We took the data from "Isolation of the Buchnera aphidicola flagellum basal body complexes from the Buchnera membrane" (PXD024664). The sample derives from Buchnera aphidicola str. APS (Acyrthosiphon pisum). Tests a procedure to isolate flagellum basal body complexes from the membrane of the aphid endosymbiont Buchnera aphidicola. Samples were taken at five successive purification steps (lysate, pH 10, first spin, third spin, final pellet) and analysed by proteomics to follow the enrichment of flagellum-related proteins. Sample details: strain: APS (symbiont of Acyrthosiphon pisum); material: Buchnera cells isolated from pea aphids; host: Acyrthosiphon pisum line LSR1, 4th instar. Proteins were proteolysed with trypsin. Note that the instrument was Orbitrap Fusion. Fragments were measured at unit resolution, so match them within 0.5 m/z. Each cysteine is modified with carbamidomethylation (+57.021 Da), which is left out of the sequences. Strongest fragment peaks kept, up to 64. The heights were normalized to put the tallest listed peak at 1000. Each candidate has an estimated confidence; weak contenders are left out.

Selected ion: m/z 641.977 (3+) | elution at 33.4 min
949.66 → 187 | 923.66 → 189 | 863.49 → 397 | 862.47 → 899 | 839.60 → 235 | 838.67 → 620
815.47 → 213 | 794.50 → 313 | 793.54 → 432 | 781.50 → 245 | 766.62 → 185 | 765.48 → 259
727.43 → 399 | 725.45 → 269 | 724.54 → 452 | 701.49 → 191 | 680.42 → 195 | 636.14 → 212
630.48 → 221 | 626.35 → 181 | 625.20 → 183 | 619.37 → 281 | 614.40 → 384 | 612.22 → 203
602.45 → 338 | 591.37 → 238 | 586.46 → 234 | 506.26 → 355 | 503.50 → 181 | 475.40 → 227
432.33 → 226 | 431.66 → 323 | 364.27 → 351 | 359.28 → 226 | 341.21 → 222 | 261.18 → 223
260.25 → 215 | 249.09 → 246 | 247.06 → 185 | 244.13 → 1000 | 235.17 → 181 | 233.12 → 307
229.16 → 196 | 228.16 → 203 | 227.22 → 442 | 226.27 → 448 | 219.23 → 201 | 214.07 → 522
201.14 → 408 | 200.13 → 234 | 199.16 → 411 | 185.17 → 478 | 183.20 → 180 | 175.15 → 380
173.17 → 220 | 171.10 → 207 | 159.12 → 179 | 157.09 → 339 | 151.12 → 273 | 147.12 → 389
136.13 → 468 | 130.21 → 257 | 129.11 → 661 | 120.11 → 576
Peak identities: 147.12 y1+ | 244.13 y2+ | 602.45 y5+ | 765.48 y6+ | 862.47 y7+ | 724.54 y13++ | 838.67 y15++ | 249.09 b2+ | 364.27 b3+ | 591.37 b6+ | 475.40 b9++ | 727.43 b13++ | 129.11 y1-H2O+ | 226.27 y2-H2O+ | 636.14 precursor-H2O+++ | 136.13 Imm-Y | 863.49 y7+ iso1
ID: TM(ox)DIGGDKDLPYMNLPK, 99%
Modified residues: oxidation on M2
Elemental formula: C83H134N20O28S2
Calculated mass: 1922.9118 Da
Protein: Phosphoenolpyruvate-protein phosphotransferase (ptsI, Q9WXI6)
Residues: 333-349
Neutral mass: 1922.909 Da
Residues whose order the peaks leave open: T1-M2, D7-D9, N14-L15